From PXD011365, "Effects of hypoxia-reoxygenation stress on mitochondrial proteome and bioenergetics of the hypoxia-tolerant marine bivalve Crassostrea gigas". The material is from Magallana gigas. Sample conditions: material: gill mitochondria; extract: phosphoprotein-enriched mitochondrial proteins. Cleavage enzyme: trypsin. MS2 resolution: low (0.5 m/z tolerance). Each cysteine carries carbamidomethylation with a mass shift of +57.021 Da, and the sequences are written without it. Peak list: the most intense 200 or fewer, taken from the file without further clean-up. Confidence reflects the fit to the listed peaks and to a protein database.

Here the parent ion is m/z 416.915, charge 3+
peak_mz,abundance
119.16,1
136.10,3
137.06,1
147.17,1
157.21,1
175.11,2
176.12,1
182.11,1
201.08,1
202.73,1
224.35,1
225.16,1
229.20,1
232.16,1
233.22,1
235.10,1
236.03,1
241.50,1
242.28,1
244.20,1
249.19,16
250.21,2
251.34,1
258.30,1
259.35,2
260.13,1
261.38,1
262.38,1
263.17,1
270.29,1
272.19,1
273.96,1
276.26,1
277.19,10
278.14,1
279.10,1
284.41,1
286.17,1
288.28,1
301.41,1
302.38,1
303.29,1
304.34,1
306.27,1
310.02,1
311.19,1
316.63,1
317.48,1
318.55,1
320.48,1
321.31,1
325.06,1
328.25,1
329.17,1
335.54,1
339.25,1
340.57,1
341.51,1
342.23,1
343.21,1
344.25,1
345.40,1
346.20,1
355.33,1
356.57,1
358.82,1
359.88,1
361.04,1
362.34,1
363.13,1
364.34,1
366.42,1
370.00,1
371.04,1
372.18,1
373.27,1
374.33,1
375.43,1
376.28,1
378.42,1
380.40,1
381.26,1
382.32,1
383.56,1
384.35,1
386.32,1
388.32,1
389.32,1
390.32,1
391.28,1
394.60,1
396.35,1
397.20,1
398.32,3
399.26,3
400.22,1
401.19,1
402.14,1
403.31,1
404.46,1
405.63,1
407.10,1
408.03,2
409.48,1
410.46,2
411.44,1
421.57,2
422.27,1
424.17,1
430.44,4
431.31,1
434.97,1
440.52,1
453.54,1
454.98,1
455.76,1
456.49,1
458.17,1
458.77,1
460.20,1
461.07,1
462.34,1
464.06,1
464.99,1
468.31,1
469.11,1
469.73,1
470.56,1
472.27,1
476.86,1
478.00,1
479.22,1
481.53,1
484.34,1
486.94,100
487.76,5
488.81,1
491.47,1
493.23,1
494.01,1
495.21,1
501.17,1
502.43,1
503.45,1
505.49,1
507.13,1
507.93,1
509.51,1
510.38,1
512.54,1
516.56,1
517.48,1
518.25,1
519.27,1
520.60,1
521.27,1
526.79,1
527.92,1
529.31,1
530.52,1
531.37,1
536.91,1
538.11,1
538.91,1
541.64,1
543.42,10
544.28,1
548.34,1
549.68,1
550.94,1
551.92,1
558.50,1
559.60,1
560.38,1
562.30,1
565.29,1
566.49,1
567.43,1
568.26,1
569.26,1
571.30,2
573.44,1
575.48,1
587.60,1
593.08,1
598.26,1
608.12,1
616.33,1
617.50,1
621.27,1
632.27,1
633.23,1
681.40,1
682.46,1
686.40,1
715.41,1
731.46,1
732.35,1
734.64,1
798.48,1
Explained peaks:
* 249.19 = a2
* 277.19 = b2
* 430.44 = y7(2+)
* 486.94 = y8(2+)
* 543.42 = y9(2+)
Peptide call: YLLQVDLTKR
Probability correct: 99%
Calculated monoisotopic mass: 1247.7238 Da
Explained intensity: 64%
Backbone bonds with an ion: 3 of 9
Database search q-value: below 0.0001